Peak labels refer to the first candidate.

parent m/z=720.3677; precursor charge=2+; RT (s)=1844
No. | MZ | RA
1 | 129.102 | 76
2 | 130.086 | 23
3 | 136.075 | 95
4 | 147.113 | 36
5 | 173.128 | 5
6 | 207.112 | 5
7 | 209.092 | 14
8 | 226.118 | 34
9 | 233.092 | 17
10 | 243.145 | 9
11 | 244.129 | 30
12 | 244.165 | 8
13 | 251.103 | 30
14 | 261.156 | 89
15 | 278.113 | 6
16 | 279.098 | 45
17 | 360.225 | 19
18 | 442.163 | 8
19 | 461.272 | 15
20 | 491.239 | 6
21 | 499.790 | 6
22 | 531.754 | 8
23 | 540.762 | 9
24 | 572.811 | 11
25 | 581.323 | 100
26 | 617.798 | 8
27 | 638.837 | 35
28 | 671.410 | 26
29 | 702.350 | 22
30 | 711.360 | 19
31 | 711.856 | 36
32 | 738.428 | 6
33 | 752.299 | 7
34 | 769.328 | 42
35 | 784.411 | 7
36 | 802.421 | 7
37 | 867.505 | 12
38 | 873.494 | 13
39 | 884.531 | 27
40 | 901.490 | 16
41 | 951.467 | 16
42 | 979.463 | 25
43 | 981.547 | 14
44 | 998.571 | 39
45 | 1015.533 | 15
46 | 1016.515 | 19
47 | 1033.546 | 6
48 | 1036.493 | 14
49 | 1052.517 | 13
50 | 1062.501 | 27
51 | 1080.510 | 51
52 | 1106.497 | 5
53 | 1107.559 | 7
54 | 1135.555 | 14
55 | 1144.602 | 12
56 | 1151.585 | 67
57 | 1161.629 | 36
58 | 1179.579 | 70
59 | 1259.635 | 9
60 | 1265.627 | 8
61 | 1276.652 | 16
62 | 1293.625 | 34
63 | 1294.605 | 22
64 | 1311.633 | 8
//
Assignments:
147.113 y1 +K
261.156 y2 +N
360.225 y3 +V
461.272 y4 +T
671.410 y6 +PL
884.531 y8 +GR
998.571 y9 +N
499.790 y9²⁺
1161.629 y10 +Y
581.323 y10²⁺
638.837 y11²⁺ +D
279.098 b2 +YD
442.163 b3 +Y
769.328 b6 +NGR
979.463 b8 +PL
1080.510 b9 +T
540.762 b9²⁺
1179.579 b10 +V
1293.625 b11 +N
129.102 y1-H2O
130.086 y1-NH3
243.145 y2-H2O
244.129 y2-NH3
867.505 y8-NH3
981.547 y9-NH3
1144.602 y10-NH3
572.811 y10-NH3²⁺
1259.635 y11-NH3
752.299 b6-NH3
1062.501 b9-H2O
531.754 b9-H2O²⁺
251.103 a2
951.467 a8
1052.517 a9
1151.585 a10
1265.627 a11
711.360 parent-H2O²⁺
711.856 parent-NH3²⁺
278.113 internal-YN
491.239 internal-YNGR
136.075 imm(Y)
Match: YDYNGRPLTVNK
Est. probability: 99%
Also possible: none
Explained intensity: 81% | Bond coverage: 9 of 11 | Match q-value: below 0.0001 | Precursor neutral mass: 1438.721 Da

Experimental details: The sample material stems from Lathyrus oleraceus. Recorded for this sample: material: chloroplast membrane fraction; extract: sucrose gradient membrane fraction, in-gel tryptic digest. The protease here was trypsin. These spectra were measured on Orbitrap Eclipse.